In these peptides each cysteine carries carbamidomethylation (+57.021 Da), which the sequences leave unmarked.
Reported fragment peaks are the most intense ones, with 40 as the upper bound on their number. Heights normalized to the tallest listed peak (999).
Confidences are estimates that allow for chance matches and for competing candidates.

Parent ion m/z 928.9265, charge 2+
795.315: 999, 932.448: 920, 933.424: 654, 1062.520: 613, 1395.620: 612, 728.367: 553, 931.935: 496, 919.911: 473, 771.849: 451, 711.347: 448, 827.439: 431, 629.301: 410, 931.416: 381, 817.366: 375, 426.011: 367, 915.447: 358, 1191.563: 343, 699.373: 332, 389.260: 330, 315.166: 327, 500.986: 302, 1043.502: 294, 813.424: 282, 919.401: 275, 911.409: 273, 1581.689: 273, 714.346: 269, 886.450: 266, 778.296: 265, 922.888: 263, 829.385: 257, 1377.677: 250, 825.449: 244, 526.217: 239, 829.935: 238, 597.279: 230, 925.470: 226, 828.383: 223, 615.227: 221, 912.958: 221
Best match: SNIFGM(+15.99)EGNM(+15.99)DQLLQK
How sure: 0.90
Calculated monoisotopic mass: 1855.8444 Da
Precursor mass error: -3.2 ppm
Intensity explained: 17%
Backbone bonds with an ion: 5 of 15
Assigned peaks:
mz,ion
315.17,b3
771.85,y13(2+)
828.38,y14(2+)
1062.52,y9
1191.56,y10
1395.62,y12

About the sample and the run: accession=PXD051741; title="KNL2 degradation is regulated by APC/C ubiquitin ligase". This one is from Arabidopsis thaliana. Cleavage enzyme: trypsin. Instrument: maXis.